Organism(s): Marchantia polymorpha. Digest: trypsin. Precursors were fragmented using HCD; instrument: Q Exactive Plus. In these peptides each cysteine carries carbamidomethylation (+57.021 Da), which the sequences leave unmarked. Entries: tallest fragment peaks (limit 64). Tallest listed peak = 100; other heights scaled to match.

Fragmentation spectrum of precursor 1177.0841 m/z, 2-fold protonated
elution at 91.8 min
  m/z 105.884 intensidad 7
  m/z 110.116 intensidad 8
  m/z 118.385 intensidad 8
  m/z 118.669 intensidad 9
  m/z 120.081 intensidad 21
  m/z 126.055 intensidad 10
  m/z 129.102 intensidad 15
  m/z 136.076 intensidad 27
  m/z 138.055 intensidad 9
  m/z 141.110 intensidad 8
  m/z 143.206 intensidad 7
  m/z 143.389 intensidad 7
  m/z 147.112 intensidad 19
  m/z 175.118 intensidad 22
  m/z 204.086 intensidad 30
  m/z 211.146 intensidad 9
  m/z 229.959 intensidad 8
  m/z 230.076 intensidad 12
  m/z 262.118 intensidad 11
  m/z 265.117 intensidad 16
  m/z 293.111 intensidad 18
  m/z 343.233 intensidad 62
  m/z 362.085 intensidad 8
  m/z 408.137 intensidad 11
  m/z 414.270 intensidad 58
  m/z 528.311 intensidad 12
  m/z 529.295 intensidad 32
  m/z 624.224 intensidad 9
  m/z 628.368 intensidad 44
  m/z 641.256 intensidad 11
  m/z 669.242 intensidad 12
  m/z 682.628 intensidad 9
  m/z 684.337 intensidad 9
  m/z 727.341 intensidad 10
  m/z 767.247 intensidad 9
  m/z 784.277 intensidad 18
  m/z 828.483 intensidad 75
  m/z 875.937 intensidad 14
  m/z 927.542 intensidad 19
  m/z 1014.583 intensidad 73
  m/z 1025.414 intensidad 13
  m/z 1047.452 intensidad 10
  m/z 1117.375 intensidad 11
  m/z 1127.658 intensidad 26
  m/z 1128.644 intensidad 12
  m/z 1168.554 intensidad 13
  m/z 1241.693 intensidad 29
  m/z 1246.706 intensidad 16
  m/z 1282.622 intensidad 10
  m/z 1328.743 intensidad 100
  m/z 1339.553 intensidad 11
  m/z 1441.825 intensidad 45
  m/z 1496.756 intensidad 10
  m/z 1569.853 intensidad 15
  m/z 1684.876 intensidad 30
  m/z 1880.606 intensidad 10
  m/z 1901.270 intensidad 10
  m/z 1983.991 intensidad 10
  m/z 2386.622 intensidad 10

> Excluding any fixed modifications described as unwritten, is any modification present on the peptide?
No modification to report.

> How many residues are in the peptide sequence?
21 residues long.

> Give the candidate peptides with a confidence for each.
YEDNFDQLSNLSVSIVDAPVK (99%)

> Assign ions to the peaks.
1328.743 = y13 | 828.483 = y8 | 1014.583 = y10 | 343.233 = y3 | 414.270 = y4 | 1441.825 = y14 | 628.368 = y6 | 529.295 = y5 | 1241.693 = y12 | 136.076 = imm. Y | 1127.658 = y11 | 120.081 = imm. F | 147.112 = y1 | 927.542 = y9 | 293.111 = b2 | 784.277 = b6 | 265.117 = a2 | 129.102 = y1-H2O | 1025.414 = b8 | 1168.554 = prec-NH3^2 | 669.242 = b5 | 230.076 = internal DN | 641.256 = a5 | 408.137 = b3 | 262.118 = internal NF | 767.247 = b6-NH3

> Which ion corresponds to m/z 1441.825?
That's y14 at m/z 1441.825, in other words the last 14 residues (LSNLSVSIVDAPVK), charge 1+.

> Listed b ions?
b2, b3, b5, b6 and b8.

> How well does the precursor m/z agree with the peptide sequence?
The calculated value is m/z 1177.0815, and the resulting error is +2.2 ppm.

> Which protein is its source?
23 kDa subunit of oxygen evolving system of photosystem II (AXG93_509s1070, A0A176WBP4), residues 146 to 166.